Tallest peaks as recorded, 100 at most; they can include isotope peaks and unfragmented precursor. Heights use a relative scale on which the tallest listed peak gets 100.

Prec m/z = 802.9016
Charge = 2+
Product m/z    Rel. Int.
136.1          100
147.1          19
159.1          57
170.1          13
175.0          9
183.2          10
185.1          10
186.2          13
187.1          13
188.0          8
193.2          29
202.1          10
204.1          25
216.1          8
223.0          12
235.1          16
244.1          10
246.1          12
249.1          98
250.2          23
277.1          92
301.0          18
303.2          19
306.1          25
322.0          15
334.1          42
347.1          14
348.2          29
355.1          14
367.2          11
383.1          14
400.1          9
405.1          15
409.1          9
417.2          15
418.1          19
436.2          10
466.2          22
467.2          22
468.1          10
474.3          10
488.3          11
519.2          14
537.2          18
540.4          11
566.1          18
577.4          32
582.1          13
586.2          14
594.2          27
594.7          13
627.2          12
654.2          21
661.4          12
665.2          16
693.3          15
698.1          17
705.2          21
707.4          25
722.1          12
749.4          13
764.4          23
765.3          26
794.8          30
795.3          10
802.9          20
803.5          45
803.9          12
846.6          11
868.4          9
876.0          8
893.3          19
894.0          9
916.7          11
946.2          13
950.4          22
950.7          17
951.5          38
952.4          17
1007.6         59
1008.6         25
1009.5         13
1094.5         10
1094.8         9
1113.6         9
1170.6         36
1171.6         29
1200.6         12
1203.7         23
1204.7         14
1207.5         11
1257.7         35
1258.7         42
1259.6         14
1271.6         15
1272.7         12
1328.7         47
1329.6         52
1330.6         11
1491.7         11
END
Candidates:
- IYASYGGEGIQYVK[Carbamidomethyl] [75%]
- anything else [25%]
Labelled peaks: 204.1 y1+ +K[Carbamidomethyl] | 303.2 y2+ +V | 466.2 y3+ +Y | 594.2 y4+ +Q | 707.4 y5+ +I | 764.4 y6+ +G | 950.4 y8+ +GE | 1007.6 y9+ +G | 1170.6 y10+ +Y | 1257.7 y11+ +S | 1328.7 y12+ +A | 1491.7 y13+ +Y | 277.1 b2+ +IY | 348.2 b3+ +A | 187.1 y1-NH3+ | 417.2 b4-H2O+ | 249.1 a2+ | 794.8 precursor-NH3++ | 136.1 Imm-Y | 1008.6 y9+ isotope | 1171.6 y10+ isotope

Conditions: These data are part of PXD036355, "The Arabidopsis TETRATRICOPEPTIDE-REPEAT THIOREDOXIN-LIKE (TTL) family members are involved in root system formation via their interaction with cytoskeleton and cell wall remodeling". The origin of the sample is Arabidopsis thaliana. Sample details: material: seedlings (2-week-old); extract: anti-GFP immunoprecipitate. Digested with trypsin. The instrument was Orbitrap Fusion. Expect fragment mass errors of up to 0.5 m/z.